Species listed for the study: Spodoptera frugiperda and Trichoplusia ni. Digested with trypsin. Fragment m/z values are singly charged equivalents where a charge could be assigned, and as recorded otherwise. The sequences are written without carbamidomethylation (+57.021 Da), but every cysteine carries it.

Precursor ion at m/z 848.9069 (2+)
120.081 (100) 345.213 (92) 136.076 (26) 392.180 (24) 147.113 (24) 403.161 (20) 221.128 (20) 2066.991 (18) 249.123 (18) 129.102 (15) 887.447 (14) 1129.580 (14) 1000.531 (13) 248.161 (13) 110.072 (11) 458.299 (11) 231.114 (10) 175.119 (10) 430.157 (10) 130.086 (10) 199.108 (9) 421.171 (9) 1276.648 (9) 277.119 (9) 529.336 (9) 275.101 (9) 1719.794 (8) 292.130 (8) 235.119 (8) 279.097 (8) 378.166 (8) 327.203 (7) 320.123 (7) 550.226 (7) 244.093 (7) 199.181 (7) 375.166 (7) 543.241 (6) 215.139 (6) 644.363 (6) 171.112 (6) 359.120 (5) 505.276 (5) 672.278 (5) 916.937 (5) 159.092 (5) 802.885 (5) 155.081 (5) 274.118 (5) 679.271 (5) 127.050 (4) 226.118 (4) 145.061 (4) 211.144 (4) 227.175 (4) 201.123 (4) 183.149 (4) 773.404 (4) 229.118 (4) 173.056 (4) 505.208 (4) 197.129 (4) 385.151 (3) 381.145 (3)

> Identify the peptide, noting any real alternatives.
N[Deamidated]GFTFEINEDALPTK [high]

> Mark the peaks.
m/z 120.081: imm F
m/z 129.102: y1-H2O
m/z 130.086: y1-NH3
m/z 145.061: a2
m/z 147.113: y1
m/z 171.112: int PT-CO
m/z 173.056: b2
m/z 183.149: int LP-CO
m/z 199.108: int PT
m/z 211.144: int LP
m/z 221.128: int FT-CO
m/z 231.114: int FT-H2O
m/z 244.093: int NE
m/z 248.161: y2
m/z 249.123: int FT
m/z 277.119: int FE
m/z 292.130: a3
m/z 320.123: b3
m/z 327.203: y3-H2O
m/z 345.213: y3
m/z 359.120: int NED
m/z 378.166: int TFE
m/z 403.161: b4-H2O
m/z 421.171: b4
m/z 430.157: int NEDA
m/z 458.299: y4
m/z 529.336: y5
m/z 550.226: b5-H2O
m/z 644.363: y6
m/z 679.271: b6-H2O
m/z 773.404: y7
m/z 887.447: y8
m/z 1000.531: y9
m/z 1129.580: y10
m/z 1276.648: y11

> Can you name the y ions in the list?
y1, y2, y3, y4, y5, y6, y7, y8, y9, y10 and y11.

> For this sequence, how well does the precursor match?
Theoretical m/z 848.9069; mass error 0.0 ppm.

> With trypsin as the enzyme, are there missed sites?
No missed cleavages.